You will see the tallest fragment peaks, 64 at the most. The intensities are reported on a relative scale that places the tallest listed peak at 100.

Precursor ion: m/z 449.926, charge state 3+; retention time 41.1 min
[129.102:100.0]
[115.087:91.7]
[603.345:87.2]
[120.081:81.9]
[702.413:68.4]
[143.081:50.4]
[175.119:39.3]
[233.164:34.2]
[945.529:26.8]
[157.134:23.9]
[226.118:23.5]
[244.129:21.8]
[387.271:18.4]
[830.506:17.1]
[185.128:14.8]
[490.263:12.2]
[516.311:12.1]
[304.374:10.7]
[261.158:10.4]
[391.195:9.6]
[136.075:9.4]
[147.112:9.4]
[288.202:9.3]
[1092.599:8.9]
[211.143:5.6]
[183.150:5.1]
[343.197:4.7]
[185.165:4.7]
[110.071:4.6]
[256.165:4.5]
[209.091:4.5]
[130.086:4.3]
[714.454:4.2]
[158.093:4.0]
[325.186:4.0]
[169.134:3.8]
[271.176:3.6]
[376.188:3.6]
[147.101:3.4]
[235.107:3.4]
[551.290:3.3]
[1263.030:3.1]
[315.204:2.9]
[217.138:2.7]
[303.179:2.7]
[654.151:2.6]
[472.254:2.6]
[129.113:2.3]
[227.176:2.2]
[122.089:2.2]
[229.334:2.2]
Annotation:
y1	175.119
y2	288.202
y3	387.271
y4	516.311
y5	603.345
y6	702.413
y7	830.506
y8	945.529
y9	1092.599
b2	143.081
b3	256.165
y1-NH3	158.093
y2-NH3	271.176
y6-NH3²⁺	343.197
a2	115.087
internal AL-CO	157.134
internal AL	185.128
internal LF-CO	233.164
internal DK	244.129
internal LF	261.158
internal KVS	315.204
internal LFD	376.188
internal FDK	391.195
internal FDKV	490.263
Imm-F	120.081
Imm-R	129.113
Proposed sequence: AALFDKVSEVLR
Probability correct: 99%
Other candidates: -
Share of listed intensity explained: 75%
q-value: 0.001
Neutral mass: 1346.756 Da

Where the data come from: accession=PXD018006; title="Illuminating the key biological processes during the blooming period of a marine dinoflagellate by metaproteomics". The sample under study is from Prorocentrum donghaiense. Proteins were digested with trypsin. Fragmentation: HCD; instrument: Q Exactive HF.